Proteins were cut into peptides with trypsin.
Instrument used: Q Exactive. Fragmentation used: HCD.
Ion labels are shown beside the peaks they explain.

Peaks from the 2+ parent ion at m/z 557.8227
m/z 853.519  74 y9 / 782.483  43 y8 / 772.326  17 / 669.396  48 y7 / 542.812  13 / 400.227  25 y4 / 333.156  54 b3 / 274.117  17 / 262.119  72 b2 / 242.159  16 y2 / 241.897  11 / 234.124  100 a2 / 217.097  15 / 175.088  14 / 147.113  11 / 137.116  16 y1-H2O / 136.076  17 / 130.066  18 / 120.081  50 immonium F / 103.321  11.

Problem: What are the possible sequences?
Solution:
- NFALLGVGTSK[Label:13C(6)15N(2)] [0.99]

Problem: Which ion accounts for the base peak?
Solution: The ion observed at m/z 234.124 is a2. It represents the first 2 residues (NF), charge 1+, minus CO.

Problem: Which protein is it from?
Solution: Ubiquitin-like modifier-activating enzyme 6 (UBA6, A0AVT1), residues 478 to 488.

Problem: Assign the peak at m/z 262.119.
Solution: m/z 262.119 is identified as b2, representing the first 2 residues (NF), charge 1+.

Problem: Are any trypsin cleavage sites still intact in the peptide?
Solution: No site was missed.